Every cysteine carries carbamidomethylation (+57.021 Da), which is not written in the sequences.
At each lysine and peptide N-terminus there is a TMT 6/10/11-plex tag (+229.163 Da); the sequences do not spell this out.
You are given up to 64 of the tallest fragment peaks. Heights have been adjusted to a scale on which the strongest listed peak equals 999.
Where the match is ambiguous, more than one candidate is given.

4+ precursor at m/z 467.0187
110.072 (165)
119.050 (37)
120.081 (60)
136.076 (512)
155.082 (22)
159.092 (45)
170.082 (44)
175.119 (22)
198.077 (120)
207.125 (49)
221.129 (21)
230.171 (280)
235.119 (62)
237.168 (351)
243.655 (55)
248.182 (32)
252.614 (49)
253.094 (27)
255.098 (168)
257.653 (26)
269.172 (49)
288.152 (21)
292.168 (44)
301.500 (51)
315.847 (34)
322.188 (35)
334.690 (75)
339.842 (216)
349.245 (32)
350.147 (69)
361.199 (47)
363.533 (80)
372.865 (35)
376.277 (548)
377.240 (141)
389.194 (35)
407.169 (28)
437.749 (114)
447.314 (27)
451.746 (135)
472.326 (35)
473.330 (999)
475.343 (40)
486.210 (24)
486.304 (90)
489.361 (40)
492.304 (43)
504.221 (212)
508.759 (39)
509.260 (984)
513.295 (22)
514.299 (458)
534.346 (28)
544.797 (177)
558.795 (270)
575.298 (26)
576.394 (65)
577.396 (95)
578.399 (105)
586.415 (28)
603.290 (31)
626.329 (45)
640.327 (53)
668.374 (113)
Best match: FHPGPHDVYLPK
Est. probability: 0.99
Formula: C84[13C]8H135N19[15N]2O20 | Mass error: +3.0 ppm | Explained intensity: 77% | Backbone bonds with an ion: 9 of 11 | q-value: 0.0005 | Source protein: Aspartate aminotransferase (GOT2, A0A669C215) | Location: 146-157 | Organism: Oreochromis niloticus | Neutral mass: 1864.046 Da
Matched peaks: 473.330 y2, 509.260 b7^2, 376.277 y1, 136.076 immonium Y, 514.299 b2, 237.168 y2^2, 230.171 cleaved tag, 558.795 b8^2, 339.842 b7^3, 504.221 int(PGPHD), 110.072 immonium H, 377.240 b1, 451.746 b6^2, 668.374 b4, 486.304 a2, 334.690 b4^2, 350.147 int(PHD), 235.119 int(HP), 120.081 immonium F, 640.327 b9^2, 301.500 b6^3, 207.125 int(HP-CO), 372.865 b8^3, 389.194 int(HPGP), 349.245 a1, 603.290 int(PGPHDV), 586.415 y3, 407.169 int(GPHD), 253.094 int(HD), 257.653 b2^2, 155.082 int(PG)

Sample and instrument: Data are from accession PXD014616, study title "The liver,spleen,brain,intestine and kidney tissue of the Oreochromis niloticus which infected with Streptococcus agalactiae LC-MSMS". The sample was taken from Oreochromis niloticus niloticus. Conditions of this sample: fraction: 5. The enzyme used for digestion was trypsin. Mass spectrometer Q Exactive, fragmentation HCD.